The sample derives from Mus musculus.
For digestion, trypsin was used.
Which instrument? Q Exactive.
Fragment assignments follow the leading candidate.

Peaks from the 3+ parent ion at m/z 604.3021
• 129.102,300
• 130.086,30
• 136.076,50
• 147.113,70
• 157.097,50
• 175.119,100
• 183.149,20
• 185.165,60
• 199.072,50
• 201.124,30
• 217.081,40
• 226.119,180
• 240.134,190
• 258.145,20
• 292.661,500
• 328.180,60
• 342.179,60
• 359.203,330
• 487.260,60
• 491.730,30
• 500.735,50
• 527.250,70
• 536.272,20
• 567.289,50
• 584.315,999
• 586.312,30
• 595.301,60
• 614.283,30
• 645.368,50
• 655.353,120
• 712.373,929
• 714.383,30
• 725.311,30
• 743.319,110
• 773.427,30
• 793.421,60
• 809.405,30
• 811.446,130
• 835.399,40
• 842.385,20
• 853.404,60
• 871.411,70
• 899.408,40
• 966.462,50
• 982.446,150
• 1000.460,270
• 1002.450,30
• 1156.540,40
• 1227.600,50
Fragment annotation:
175.119 → y(1) +R
359.203 → y(3) +PS
487.260 → y(4) +Q
584.315 → y(5) +P
292.661 → y(5)++
655.353 → y(6) +A
328.180 → y(6)++
712.373 → y(7) +G
811.446 → y(8) +V
258.145 → b(2) +EK
871.411 → b(9)
1000.460 → b(10) +E
500.735 → b(10)++
1156.540 → b(12) +VG
342.179 → y(3)-NH3
567.289 → y(5)-NH3
240.134 → b(2)-H2O
853.404 → b(9)-H2O
982.446 → b(10)-H2O
491.730 → b(10)-H2O++
129.102 → internal-VG-CO
157.097 → internal-VG
199.072 → internal-SE-H2O
201.124 → internal-LS
217.081 → internal-SE
226.119 → internal-PQ
527.250 → internal-PLSGGD
Peptide candidates:
1) EKPLSGGDSEVGAPQPSR | secure
PTMs: none
Elemental formula: C75H123N23O29
Monoisotopic mass: 1809.8857 Da
Precursor error: -0.7 ppm
Share of listed intensity explained: 84%
Bonds covered: 9 of 17
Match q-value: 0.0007
Source protein: Protein bassoon (Bsn, O88737)
Position in protein: 1456-1473
Order taken from the database: E1-K2, P3-S9, P16-S17